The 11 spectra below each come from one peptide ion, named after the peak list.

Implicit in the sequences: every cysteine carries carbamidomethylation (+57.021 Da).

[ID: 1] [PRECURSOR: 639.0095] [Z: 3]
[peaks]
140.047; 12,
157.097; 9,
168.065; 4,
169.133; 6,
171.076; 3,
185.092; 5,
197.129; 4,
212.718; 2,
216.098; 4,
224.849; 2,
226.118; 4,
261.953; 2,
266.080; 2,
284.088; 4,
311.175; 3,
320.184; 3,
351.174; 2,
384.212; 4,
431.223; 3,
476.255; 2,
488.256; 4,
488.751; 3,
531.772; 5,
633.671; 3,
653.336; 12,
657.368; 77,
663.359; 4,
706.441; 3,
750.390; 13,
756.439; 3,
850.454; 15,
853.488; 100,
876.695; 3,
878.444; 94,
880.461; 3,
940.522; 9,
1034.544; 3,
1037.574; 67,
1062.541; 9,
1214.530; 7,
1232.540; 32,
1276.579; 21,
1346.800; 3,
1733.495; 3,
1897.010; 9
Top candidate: GASPRPSPQPSPVPQRKE - highly likely, 90%
Share of listed intensity explained: 77%
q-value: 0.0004
Neutral mass: 1914.007 Da
Fragment ions:
| m/z | ion |
|---|---|
| 657.368 | y5+ |
| 756.439 | y6+ |
| 853.488 | y7+ |
| 940.522 | y8+ |
| 1037.574 | y9+ |
| 850.454 | y15++ |
| 216.098 | b3+ |
| 653.336 | b7+ |
| 750.390 | b8+ |
| 878.444 | b9+ |
| 488.256 | b10++ |
| 1062.541 | b11+ |
| 531.772 | b11++ |
| 320.184 | y5-H2O++ |
| 1034.544 | a11+ |
| 157.097 | SP-CO internal |
| 169.133 | PV-CO internal |
| 185.092 | SP internal |
| 197.129 | PV internal |
| 226.118 | PQ internal |
| 663.359 | PRPSPQ internal |
| 706.441 | PVPQRK internal |

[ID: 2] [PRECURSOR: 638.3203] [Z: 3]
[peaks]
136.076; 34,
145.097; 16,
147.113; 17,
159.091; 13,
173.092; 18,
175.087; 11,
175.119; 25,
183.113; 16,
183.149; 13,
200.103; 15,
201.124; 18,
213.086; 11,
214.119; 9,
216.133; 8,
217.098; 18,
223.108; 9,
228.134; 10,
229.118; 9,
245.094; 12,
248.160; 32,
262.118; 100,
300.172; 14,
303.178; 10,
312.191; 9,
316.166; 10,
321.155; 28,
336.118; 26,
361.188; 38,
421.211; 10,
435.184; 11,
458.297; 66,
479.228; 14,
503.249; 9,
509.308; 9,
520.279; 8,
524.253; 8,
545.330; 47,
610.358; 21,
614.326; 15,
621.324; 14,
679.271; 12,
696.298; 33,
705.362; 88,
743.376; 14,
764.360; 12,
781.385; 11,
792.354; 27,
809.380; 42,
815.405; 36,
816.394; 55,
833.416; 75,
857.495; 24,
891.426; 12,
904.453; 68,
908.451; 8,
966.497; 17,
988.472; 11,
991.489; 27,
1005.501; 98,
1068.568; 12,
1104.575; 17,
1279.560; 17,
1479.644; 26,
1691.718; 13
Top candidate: FNVYGDIVTAQCSPITK - almost certain, 99%
Share of listed intensity explained: 74%
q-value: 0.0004
Neutral mass: 1911.939 Da
Fragment ions:
| m/z | ion |
|---|---|
| 147.113 | y1+ |
| 248.160 | y2+ |
| 458.297 | y4+ |
| 545.330 | y5+ |
| 705.362 | y6+ |
| 833.416 | y7+ |
| 904.453 | y8+ |
| 1005.501 | y9+ |
| 503.249 | y9++ |
| 1104.575 | y10+ |
| 262.118 | b2+ |
| 361.188 | b3+ |
| 524.253 | b4+ |
| 696.298 | b6+ |
| 809.380 | b7+ |
| 908.451 | b8+ |
| 815.405 | y7-H2O+ |
| 816.394 | y7-NH3+ |
| 988.472 | y9-NH3+ |
| 245.094 | b2-NH3+ |
| 679.271 | b6-NH3+ |
| 792.354 | b7-NH3+ |
| 891.426 | b8-NH3+ |
| 991.489 | b9-H2O+ |
| 781.385 | a7+ |
| 145.097 | TA-CO internal |
| 173.092 | TA internal |
| 183.113 | VT-H2O internal |
| 200.103 | AQ internal |
| 201.124 | VT internal |
| 214.119 | NV internal |
| 229.118 | DI internal |
| 312.191 | PIT internal |
| 336.118 | YGD internal |
| 435.184 | VYGD internal |
| 136.076 | imm(Y) |

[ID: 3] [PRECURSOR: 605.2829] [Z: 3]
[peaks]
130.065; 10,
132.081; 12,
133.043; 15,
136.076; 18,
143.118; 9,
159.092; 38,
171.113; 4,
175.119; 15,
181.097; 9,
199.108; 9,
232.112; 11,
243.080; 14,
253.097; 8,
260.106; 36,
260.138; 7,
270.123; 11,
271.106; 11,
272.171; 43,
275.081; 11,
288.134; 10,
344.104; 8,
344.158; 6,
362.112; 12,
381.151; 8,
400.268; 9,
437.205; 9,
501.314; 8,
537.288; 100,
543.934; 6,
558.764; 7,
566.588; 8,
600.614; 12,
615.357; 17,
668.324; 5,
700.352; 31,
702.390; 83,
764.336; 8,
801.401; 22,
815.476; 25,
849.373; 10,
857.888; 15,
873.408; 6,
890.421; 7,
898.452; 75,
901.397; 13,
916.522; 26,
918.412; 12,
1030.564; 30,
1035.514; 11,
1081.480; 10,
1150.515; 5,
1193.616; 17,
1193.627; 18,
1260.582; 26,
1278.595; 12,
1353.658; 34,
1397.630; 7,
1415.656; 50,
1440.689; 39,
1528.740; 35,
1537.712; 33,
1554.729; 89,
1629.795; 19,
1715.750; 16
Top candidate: VCNSCYNTLSNTKPR - almost certain, 99%
Share of listed intensity explained: 47%
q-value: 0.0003
Neutral mass: 1812.827 Da
Fragment ions:
| m/z | ion |
|---|---|
| 175.119 | y1+ |
| 272.171 | y2+ |
| 400.268 | y3+ |
| 501.314 | y4+ |
| 615.357 | y5+ |
| 702.390 | y6+ |
| 815.476 | y7+ |
| 916.522 | y8+ |
| 1030.564 | y9+ |
| 1193.627 | y10+ |
| 1353.658 | y11+ |
| 1440.689 | y12+ |
| 1554.729 | y13+ |
| 857.888 | y14++ |
| 260.106 | b2+ |
| 668.324 | y11-H2O++ |
| 1537.712 | y13-NH3+ |
| 849.373 | y14-NH3++ |
| 232.112 | a2+ |
| 275.081 | CN internal |
| 344.104 | CNS-H2O internal |
| 362.112 | CNS internal |
| 133.043 | imm(C(cam)) |
| 136.076 | imm(Y) |

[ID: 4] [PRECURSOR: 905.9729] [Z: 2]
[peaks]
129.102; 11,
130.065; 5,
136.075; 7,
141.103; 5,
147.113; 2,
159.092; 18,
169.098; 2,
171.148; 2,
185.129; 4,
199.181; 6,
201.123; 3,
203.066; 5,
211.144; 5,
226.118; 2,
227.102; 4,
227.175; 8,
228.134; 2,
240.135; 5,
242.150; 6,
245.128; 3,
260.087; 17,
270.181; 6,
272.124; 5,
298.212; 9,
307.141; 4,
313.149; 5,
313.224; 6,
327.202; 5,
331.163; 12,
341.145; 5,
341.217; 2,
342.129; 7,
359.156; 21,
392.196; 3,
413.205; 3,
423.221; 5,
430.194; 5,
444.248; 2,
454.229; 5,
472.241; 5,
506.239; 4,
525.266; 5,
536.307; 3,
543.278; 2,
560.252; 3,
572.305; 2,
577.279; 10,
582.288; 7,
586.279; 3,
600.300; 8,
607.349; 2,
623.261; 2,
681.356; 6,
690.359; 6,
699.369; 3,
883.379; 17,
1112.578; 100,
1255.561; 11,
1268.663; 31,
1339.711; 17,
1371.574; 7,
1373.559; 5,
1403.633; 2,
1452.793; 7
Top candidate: SDGVLAGVPFFNAIFEK - almost certain, 99%
Share of listed intensity explained: 67%
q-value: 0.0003
Neutral mass: 1809.931 Da
Fragment ions:
| m/z | ion |
|---|---|
| 147.113 | y1+ |
| 423.221 | y3+ |
| 536.307 | y4+ |
| 607.349 | y5+ |
| 1112.578 | y9+ |
| 1268.663 | y11+ |
| 1339.711 | y12+ |
| 1452.793 | y13+ |
| 203.066 | b2+ |
| 260.087 | b3+ |
| 359.156 | b4+ |
| 472.241 | b5+ |
| 543.278 | b6+ |
| 600.300 | b7+ |
| 699.369 | b8+ |
| 129.102 | y1-H2O+ |
| 341.145 | b4-H2O+ |
| 454.229 | b5-H2O+ |
| 525.266 | b6-H2O+ |
| 582.288 | b7-H2O+ |
| 681.356 | b8-H2O+ |
| 331.163 | a4+ |
| 444.248 | a5+ |
| 572.305 | a7+ |
| 185.129 | LA internal |
| 228.134 | AGV internal |
| 242.150 | LAG internal |
| 245.128 | PF internal |
| 270.181 | GVL internal |
| 272.124 | DGV internal |
| 341.217 | GVLA internal |
| 392.196 | PFF internal |
| 506.239 | PFFN internal |
| 577.279 | PFFNA internal |
| 690.359 | PFFNAI internal |

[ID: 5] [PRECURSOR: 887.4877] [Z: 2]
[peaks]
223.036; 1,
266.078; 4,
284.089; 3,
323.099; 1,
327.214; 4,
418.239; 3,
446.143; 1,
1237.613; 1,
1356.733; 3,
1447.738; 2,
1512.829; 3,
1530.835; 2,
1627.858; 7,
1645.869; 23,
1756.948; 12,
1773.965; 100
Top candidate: VARPLPVYIMTDRDK - highly likely, 90%
Share of listed intensity explained: 72%
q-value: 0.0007
Neutral mass: 1772.961 Da
Fragment ions:
| m/z | ion |
|---|---|
| 418.239 | y3+ |
| 1237.613 | y10+ |
| 1447.738 | y12+ |
| 327.214 | b3+ |
| 1356.733 | b12+ |
| 1512.829 | b13+ |
| 1627.858 | b14+ |
| 1773.965 | p+ |

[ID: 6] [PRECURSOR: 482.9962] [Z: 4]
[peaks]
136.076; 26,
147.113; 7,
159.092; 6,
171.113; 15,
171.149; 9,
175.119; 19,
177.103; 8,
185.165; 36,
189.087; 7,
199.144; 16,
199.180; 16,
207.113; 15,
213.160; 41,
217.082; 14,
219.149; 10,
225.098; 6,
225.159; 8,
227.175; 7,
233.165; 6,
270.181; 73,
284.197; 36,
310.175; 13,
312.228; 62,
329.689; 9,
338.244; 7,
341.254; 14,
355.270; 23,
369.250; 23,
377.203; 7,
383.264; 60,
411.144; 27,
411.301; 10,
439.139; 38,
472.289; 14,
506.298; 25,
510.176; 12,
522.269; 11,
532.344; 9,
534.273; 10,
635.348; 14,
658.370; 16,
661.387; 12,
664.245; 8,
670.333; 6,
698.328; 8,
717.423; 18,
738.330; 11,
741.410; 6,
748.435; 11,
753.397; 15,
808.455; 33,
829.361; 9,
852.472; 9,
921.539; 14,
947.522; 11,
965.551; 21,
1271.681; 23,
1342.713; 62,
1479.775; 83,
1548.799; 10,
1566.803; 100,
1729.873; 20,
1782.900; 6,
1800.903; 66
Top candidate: GAAYSHAERPLLEMIDR - almost certain, 99%
Share of listed intensity explained: 32%
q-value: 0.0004
Neutral mass: 1927.956 Da
Fragment ions:
| m/z | ion |
|---|---|
| 175.119 | y1+ |
| 534.273 | y4+ |
| 1271.681 | y10+ |
| 1342.713 | y11+ |
| 1479.775 | y12+ |
| 1566.803 | y13+ |
| 1729.873 | y14+ |
| 1800.903 | y15+ |
| 1548.799 | y13-H2O+ |
| 1782.900 | y15-H2O+ |
| 136.076 | imm(Y) |

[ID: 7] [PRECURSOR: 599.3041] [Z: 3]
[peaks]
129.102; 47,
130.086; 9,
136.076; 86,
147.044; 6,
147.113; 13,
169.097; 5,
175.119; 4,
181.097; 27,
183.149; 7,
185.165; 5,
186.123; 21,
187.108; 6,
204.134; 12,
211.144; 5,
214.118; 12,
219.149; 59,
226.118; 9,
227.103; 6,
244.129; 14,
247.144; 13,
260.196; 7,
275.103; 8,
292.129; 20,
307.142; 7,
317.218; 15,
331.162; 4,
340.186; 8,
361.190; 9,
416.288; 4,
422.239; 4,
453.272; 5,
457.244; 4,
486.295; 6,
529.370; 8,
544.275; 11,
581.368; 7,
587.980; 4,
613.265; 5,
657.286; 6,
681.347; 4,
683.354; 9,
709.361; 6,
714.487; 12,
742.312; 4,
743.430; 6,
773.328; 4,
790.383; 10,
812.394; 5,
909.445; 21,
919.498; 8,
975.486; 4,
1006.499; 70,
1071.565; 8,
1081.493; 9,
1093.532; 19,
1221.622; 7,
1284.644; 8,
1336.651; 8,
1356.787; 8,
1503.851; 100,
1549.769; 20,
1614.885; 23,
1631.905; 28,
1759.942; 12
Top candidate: FVNVDKSPPEFNFQK - almost certain, 99%
Share of listed intensity explained: 35%
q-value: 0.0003
Neutral mass: 1794.890 Da
Fragment ions:
| m/z | ion |
|---|---|
| 147.113 | y1+ |
| 422.239 | y3+ |
| 683.354 | y5+ |
| 812.394 | y6+ |
| 909.445 | y7+ |
| 1006.499 | y8+ |
| 1093.532 | y9+ |
| 1221.622 | y10+ |
| 1336.651 | y11+ |
| 1549.769 | y13+ |
| 247.144 | b2+ |
| 361.190 | b3+ |
| 129.102 | y1-H2O+ |
| 130.086 | y1-NH3+ |
| 709.361 | y12-H2O++ |
| 219.149 | a2+ |
| 331.162 | DKS internal |
| 457.244 | NVDK internal |

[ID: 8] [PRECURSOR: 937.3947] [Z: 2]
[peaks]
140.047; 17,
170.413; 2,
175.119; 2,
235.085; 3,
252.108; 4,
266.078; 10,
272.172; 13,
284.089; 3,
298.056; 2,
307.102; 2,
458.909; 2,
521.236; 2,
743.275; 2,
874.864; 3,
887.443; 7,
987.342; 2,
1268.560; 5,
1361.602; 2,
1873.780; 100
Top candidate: HNCGHHEDAGVVCEPR - highly likely, 90%
Share of listed intensity explained: 75%
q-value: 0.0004
Neutral mass: 1872.775 Da
Fragment ions:
| m/z | ion |
|---|---|
| 175.119 | y1+ |
| 272.172 | y2+ |
| 887.443 | y8+ |
| 1268.560 | y11+ |
| 252.108 | b2+ |
| 743.275 | b6+ |
| 987.342 | b8+ |
| 235.085 | b2-NH3+ |
| 1873.780 | p+ |

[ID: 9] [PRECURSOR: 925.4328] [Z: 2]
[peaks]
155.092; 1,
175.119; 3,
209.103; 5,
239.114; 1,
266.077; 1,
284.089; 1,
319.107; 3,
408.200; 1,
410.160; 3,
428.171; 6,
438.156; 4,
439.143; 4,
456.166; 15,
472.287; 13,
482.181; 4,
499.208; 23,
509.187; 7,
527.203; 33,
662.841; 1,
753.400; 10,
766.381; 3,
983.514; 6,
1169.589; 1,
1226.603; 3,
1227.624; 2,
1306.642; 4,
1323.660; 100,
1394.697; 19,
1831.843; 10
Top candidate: CGTHAPGWMVGSHPSLR - almost certain, 99%
Share of listed intensity explained: 90%
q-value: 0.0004
Neutral mass: 1848.851 Da
Fragment ions:
| m/z | ion |
|---|---|
| 175.119 | y1+ |
| 472.287 | y4+ |
| 753.400 | y7+ |
| 983.514 | y9+ |
| 1169.589 | y10+ |
| 1226.603 | y11+ |
| 1323.660 | y12+ |
| 1394.697 | y13+ |
| 766.381 | y14++ |
| 319.107 | b3+ |
| 456.166 | b4+ |
| 527.203 | b5+ |
| 1306.642 | y12-NH3+ |
| 438.156 | b4-H2O+ |
| 509.187 | b5-H2O+ |
| 428.171 | a4+ |
| 499.208 | a5+ |
| 209.103 | HA internal |
| 239.114 | TH internal |

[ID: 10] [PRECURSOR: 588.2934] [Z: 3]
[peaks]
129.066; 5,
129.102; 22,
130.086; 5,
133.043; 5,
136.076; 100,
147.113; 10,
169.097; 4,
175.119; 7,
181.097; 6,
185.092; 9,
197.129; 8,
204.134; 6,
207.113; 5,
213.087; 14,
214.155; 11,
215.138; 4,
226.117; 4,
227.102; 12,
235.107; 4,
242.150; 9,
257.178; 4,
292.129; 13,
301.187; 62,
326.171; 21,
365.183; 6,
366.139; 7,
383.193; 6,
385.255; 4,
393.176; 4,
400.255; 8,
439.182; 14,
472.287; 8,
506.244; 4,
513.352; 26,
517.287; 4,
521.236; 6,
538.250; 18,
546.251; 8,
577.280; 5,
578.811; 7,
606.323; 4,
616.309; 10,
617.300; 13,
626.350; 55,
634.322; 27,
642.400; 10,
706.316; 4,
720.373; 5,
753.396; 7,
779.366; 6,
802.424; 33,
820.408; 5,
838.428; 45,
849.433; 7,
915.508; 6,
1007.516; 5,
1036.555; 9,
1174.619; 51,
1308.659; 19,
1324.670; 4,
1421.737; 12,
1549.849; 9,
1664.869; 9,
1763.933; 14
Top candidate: QITGYAYQPDPEVPGK - almost certain, 99%
Share of listed intensity explained: 61%
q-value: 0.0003
Neutral mass: 1761.858 Da
Fragment ions:
| m/z | ion |
|---|---|
| 147.113 | y1+ |
| 204.134 | y2+ |
| 301.187 | y3+ |
| 400.255 | y4+ |
| 626.350 | y6+ |
| 838.428 | y8+ |
| 242.150 | b2+ |
| 634.322 | b6+ |
| 129.102 | y1-H2O+ |
| 130.086 | y1-NH3+ |
| 326.171 | b3-NH3+ |
| 383.193 | b4-NH3+ |
| 546.251 | b5-NH3+ |
| 616.309 | b6-H2O+ |
| 779.366 | b7-H2O+ |
| 214.155 | a2+ |
| 606.323 | a6+ |
| 185.092 | PD-CO internal |
| 197.129 | VP internal |
| 207.113 | YA-CO internal |
| 213.087 | PD internal |
| 215.138 | IT internal |
| 226.117 | QP internal |
| 227.102 | PE internal |
| 235.107 | YA internal |
| 292.129 | YQ internal |
| 393.176 | TGYA internal |
| 439.182 | PDPE internal |
| 538.250 | PDPEV internal |
| 136.076 | imm(Y) |

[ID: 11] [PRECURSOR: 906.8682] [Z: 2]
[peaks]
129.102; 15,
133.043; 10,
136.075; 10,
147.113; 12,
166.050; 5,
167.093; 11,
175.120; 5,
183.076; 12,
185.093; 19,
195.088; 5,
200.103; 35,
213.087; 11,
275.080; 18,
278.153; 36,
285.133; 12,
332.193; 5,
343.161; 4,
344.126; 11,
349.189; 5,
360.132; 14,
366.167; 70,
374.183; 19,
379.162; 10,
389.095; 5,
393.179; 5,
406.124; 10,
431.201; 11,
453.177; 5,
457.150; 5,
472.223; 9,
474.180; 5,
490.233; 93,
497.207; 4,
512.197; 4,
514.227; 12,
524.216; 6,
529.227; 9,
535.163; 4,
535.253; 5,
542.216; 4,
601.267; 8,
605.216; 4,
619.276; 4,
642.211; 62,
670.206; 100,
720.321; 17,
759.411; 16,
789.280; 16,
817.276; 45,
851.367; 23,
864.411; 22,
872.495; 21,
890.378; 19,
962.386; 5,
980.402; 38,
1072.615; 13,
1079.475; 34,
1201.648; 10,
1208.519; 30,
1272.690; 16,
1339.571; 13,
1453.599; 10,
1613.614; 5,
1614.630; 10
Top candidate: AQCNMEVEMTEPDMK - almost certain, 99%
Share of listed intensity explained: 42%
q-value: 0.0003
Neutral mass: 1811.722 Da
Fragment ions:
| m/z | ion |
|---|---|
| 147.113 | y1+ |
| 278.153 | y2+ |
| 393.179 | y3+ |
| 490.233 | y4+ |
| 619.276 | y5+ |
| 720.321 | y6+ |
| 851.367 | y7+ |
| 980.402 | y8+ |
| 1079.475 | y9+ |
| 1208.519 | y10+ |
| 1339.571 | y11+ |
| 1453.599 | y12+ |
| 1613.614 | y13+ |
| 200.103 | b2+ |
| 360.132 | b3+ |
| 474.180 | b4+ |
| 605.216 | b5+ |
| 129.102 | y1-H2O+ |
| 472.223 | y4-H2O+ |
| 601.267 | y5-H2O+ |
| 183.076 | b2-NH3+ |
| 457.150 | b4-NH3+ |
| 344.126 | PDM internal |
| 406.124 | CNM internal |
| 535.163 | CNME internal |
| 133.043 | imm(C(cam)) |

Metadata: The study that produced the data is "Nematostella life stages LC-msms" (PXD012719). This one is from Nematostella vectensis. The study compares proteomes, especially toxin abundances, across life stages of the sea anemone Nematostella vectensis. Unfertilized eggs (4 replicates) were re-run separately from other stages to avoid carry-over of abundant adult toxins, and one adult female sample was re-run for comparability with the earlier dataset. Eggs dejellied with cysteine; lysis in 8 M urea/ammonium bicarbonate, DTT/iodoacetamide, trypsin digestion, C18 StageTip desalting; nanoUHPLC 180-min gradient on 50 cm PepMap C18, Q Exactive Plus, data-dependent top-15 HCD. Proteins were subjected to digestion with trypsin. Fragment m/z values are singly charged equivalents where a charge could be assigned, and as recorded otherwise.